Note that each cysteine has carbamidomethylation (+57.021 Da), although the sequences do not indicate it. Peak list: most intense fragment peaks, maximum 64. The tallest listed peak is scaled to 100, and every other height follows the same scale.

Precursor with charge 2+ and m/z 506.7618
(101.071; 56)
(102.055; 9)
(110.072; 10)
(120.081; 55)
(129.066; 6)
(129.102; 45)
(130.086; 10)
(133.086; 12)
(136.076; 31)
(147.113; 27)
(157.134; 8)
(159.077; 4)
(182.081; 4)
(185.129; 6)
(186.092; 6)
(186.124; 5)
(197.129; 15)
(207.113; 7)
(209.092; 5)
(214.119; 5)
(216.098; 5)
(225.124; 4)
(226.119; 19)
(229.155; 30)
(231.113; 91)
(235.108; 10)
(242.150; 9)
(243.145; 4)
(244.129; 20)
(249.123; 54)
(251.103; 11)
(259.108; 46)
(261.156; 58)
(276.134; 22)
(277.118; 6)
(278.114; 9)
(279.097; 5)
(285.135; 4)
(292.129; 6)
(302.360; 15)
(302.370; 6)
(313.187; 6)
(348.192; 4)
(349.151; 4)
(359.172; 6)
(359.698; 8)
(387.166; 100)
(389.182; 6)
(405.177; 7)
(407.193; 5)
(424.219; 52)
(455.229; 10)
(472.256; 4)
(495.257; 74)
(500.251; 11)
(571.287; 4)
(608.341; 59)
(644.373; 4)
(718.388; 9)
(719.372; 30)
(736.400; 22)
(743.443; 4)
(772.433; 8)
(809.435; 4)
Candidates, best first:
1. EFQLAYNK (confidence 0.99)
Mods: none
Molecular formula: C47H69N11O14
Explained intensity: 73%
Bonds covered: 6 of 7
Protein: ATP synthase gamma chain (atpG, Q5ZRA0)
Residues: 261-268
Precursor neutral mass: 1011.509 Da
Order taken from the database: E1-F2
Peak assignments: imm. Q 101.071, a1 102.055, imm. F 120.081, y1-H2O 129.102, y1-NH3 130.086, imm. Y 136.076, y1 147.113, int. LA-CO 157.134, int. LA 185.129, int. AY-CO 207.113, int. AY 235.108, int. QL 242.150, y2-H2O 243.145, y2-NH3 244.129, a2 249.123, b2-H2O 259.108, y2 261.156, int. FQ 276.134, b2 277.118, int. YN 278.114, int. QLA 313.187, int. LAY 348.192, int. AYN 349.151, b3-H2O 387.166, b3 405.177, y3-NH3 407.193, y3 424.219, y4 495.257, b4-H2O 500.251, b5-H2O 571.287, y5 608.341, y6-NH3 719.372, y6 736.400

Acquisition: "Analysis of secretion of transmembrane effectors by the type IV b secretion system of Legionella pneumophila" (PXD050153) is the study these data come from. The sample was taken from Legionella pneumophila. Protein digestion was performed with trypsin. These are HCD spectra acquired on Q Exactive.